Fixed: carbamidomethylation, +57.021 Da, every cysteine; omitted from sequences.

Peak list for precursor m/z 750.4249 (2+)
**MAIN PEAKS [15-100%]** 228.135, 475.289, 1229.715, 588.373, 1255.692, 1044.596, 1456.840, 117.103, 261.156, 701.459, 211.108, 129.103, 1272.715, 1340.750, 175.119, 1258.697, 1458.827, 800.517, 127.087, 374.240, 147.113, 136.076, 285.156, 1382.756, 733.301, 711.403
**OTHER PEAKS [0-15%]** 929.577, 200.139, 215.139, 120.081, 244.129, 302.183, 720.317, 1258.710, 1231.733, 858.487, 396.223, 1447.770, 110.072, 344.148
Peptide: VQGK[+43.0058]DEVILTLNK
P(correct): 90%
Formula: C65H114N18O22
Monoisotopic mass: 1498.8355 Da
Mass error: -0.2 ppm
Matched intensity: 58%
Backbone bonds with an ion: 9 of 12
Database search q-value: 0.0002
Protein: DNA-directed RNA polymerase subunit alpha (rpoA, A0A094ZRS5)
Protein positions: 92-104
Species: Enterobacter cloacae
Precursor neutral mass: 1498.835 Da
Residues the ladder does not order: V1-Q2, D5-V7
Marked peaks: y1-H2O (129.103) | y1 (147.113) | a2 (200.139) | b2-NH3 (211.108) | int. LT (215.139) | b2 (228.135) | y2-NH3 (244.129) | y2 (261.156) | b3 (285.156) | int. DEV (344.148) | y3 (374.240) | y4 (475.289) | y5 (588.373) | y6 (701.459) | y9 (1044.596) | y11-NH3 (1255.692) | y11 (1272.715) | y12-H2O (1382.756)

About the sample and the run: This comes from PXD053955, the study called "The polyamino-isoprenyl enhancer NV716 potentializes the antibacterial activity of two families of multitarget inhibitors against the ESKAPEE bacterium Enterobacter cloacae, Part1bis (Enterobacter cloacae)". The biological source of the sample is Enterobacter cloacae. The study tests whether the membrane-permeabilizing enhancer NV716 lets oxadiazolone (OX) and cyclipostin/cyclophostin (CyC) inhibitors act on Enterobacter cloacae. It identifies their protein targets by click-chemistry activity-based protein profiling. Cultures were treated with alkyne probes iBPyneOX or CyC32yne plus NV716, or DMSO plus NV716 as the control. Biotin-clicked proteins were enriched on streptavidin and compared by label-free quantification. Experimental condition: strain: ATCC 23355; material: cell lysate; extract: streptavidin enrichment of click-labelled proteins. The sample was digested using trypsin. Mass spectrometer: Q Exactive Plus. Peaks come from MaxQuant's processed lists, in which most multiply charged fragments are given as 1+.